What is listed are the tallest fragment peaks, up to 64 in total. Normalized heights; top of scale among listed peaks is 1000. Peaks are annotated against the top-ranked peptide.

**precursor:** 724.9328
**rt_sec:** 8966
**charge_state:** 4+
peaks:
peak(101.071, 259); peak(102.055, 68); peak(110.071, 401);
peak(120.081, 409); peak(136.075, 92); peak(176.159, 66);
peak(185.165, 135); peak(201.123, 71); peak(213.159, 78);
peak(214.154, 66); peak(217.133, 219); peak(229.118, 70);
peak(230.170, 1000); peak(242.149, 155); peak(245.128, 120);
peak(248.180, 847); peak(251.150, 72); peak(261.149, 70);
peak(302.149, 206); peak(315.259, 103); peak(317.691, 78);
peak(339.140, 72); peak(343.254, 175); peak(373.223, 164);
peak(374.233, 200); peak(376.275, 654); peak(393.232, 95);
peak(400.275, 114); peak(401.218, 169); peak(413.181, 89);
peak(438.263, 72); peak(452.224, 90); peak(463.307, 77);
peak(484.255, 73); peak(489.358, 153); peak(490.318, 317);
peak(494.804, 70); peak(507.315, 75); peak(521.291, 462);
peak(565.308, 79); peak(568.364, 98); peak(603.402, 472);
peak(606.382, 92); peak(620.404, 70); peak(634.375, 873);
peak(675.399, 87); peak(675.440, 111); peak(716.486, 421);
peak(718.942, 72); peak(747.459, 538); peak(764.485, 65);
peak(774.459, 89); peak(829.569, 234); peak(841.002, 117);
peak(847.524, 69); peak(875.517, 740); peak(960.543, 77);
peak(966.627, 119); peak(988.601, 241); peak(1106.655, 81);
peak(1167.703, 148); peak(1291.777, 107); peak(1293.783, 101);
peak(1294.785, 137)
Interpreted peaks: 376.275 y1 +K[TMT6plex], 490.318 y2 +N, 603.402 y3 +L, 716.486 y4 +I, 829.569 y5 +L, 966.627 y6 +H, 1167.703 y8 +SN, 718.942 y11++ +GVI, 841.002 y13++ +PF, 393.232 b1 +[TMT6plex]-Y, 521.291 b2 +Q, 634.375 b3 +L, 747.459 b4 +L, 875.517 b5 +Q, 988.601 b6 +L, 606.382 a3, 847.524 a5, 185.165 internal LV-CO, 201.123 internal IS, 213.159 internal LV, 214.154 internal QL-CO, 217.133 internal PF-CO, 229.118 internal VE, 242.149 internal QL, 245.128 internal PF, 251.150 internal HL, 302.149 internal PFG, 339.140 internal SNH, 401.218 internal PFGV, 452.224 internal ISNH, 101.071 imm Q, 102.055 imm E, 110.071 imm H, 120.081 imm F, 136.075 imm Y, 230.170 intact tag
Top hit: [TMT6plex]-YQLLQLVEPFGVISNHLILNK[TMT6plex] 0.99
Mods: a TMT 6/10/11-plex tag on the N-terminus and a TMT 6/10/11-plex tag on K21
Monoisotopic mass: 2895.6992 Da
Cleavages seen: 15 of 20
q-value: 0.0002
Precursor neutral mass: 2895.702 Da
Order not fixed by the main ion series: V7-E8, P9-F10, G11-I13, S14-N15

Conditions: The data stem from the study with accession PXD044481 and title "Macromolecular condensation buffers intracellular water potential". Species of origin: Mus musculus. Sample conditions: material: primary lung fibroblasts; tmt channels: control, hypoosmotic, hyperosmotic, low temperature, high temperature (duplicates) mixed in one run. Proteins were subjected to digestion with trypsin. Instrument: Q Exactive, HCD.